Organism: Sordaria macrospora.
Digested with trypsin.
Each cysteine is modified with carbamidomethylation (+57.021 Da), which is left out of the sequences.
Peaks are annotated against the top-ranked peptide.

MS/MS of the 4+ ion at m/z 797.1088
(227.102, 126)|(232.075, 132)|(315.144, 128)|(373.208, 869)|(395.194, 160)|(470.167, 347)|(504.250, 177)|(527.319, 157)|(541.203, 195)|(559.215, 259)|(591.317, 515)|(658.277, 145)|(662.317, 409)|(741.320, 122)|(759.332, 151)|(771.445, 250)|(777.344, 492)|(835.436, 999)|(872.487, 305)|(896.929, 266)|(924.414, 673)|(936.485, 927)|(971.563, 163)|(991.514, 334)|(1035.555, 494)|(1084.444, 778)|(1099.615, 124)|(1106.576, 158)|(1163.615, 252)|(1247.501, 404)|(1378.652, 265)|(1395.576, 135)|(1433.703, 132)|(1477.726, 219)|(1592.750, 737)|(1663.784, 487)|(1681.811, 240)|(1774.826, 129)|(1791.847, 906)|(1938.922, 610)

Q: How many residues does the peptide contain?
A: The peptide has 27 residues.

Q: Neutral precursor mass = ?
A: A neutral mass of 3184.406 Da follows from (m/z − 1.00728) × 4.

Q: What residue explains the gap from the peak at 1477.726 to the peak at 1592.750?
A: Delta = 115.024; match: aspartate (D) (residue mass 115.027).

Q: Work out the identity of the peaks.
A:
m/z 227.102: PE internal
m/z 232.075: b2
m/z 315.144: GAW internal
m/z 373.208: y3
m/z 504.250: y4
m/z 662.317: y6
m/z 759.332: y7-H2O
m/z 777.344: y7
m/z 924.414: y8
m/z 1084.444: y9
m/z 1247.501: y10
m/z 1378.652: b12
m/z 1477.726: b13
m/z 1592.750: b14
m/z 1663.784: b15
m/z 1774.826: b16-NH3
m/z 1791.847: b16
m/z 1938.922: b17

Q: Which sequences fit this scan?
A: CAKPGAWIEHLDVDAQFYCFDGTMPEK (98%)
Further peaks fit a co-eluting peptide: EDWGAVTPFPVTM[+15.9949]K, charge 2, m/z 797.38; its peaks: y3 395.194, b5 559.215, y5 591.317, y7 835.436, y8 936.485, y9 1035.555, y11 1163.615